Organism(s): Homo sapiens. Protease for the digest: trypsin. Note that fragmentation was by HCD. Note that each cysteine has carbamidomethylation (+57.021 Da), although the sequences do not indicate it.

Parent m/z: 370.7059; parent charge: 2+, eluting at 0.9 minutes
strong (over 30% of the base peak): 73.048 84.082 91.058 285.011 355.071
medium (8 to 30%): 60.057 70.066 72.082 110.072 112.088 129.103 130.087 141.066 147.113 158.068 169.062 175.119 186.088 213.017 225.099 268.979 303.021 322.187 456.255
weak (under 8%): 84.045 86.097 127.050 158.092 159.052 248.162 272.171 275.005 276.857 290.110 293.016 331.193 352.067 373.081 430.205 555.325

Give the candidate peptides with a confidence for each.
* ANVAHTK: 95%

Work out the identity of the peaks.
147.113 -> y_1, 248.162 -> y_2, 456.255 -> y_4, 555.325 -> y_5, 186.088 -> b_2, 129.103 -> y_1-18, 130.087 -> y_1-17, 169.062 -> b_2-17, 158.092 -> a_2, 72.082 -> imm(V), 84.082 -> imm(K-17), 110.072 -> imm(H)